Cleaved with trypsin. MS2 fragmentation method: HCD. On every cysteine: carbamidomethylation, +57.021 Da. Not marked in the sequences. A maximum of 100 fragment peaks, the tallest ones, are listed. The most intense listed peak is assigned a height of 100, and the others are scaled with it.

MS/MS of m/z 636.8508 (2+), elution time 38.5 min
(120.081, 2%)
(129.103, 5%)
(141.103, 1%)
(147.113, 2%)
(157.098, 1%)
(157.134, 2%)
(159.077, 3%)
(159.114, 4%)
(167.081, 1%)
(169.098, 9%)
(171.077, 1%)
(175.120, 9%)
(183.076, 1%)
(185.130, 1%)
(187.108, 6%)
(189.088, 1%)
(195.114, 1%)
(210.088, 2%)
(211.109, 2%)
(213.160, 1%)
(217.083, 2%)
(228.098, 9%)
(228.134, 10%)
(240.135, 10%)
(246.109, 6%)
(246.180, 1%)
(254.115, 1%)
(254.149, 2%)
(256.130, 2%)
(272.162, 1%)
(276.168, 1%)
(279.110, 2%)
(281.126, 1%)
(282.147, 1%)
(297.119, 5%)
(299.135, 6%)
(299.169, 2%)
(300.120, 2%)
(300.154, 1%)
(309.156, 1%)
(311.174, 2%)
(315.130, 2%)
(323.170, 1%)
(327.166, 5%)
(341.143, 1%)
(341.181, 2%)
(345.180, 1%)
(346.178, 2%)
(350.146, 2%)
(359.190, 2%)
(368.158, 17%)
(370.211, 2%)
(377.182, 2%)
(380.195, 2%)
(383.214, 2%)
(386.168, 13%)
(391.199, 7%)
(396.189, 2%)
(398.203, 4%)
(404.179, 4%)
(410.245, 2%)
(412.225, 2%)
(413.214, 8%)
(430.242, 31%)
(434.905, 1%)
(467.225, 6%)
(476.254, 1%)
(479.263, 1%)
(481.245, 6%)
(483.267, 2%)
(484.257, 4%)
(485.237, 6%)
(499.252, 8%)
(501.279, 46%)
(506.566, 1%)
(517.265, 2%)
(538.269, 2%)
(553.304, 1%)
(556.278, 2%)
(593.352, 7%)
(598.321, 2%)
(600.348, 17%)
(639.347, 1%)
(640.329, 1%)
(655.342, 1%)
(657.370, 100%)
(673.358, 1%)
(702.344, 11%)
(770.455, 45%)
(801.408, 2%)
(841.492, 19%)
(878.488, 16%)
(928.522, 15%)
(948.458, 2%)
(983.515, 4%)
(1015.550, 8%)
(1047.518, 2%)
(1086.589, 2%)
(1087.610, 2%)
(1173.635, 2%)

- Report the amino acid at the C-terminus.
  Residue: arginine (R).

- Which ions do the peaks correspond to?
  175.120 is y1 +R; 430.242 is y4 +PAS; 501.279 is y5 +A; 600.348 is y6 +V; 657.370 is y7 +G; 770.455 is y8 +L; 841.492 is y9 +A; 928.522 is y10 +S; 1015.550 is y11 +S; 1086.589 is y12 +A; 1173.635 is y13 +S; 187.108 is b2 +VS; 345.180 is b4 +AS; 673.358 is b8; 413.214 is y4-NH3; 483.267 is y5-H2O; 484.257 is y5-NH3; 169.098 is b2-H2O; 240.135 is b3-H2O; 327.166 is b4-H2O; 485.237 is b6-H2O; 598.321 is b7-H2O; 655.342 is b8-H2O; 159.114 is a2; 129.103 is internal GV-CO; 157.098 is internal GV; 157.134 is internal AL-CO; 159.077 is internal SA; 185.130 is internal AL; 228.098 is internal SAS-H2O; 228.134 is internal GVA; 246.109 is internal SAS; 254.149 is internal SAL-H2O; 256.130 is internal PAS; 272.162 is internal SAL

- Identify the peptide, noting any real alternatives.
  VSASSALGVAPASR - very strong

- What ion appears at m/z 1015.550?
  Peak at m/z 1015.550, assigned y11: the last 11 residues (SSALGVAPASR), charge 1+.

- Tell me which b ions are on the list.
  b2, b4 and b8.

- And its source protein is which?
  Prosaposin receptor GPR37 (GPR37, O15354), residues 22 to 35.

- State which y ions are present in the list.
  y1, y4, y5, y6, y7, y8, y9, y10, y11, y12 and y13.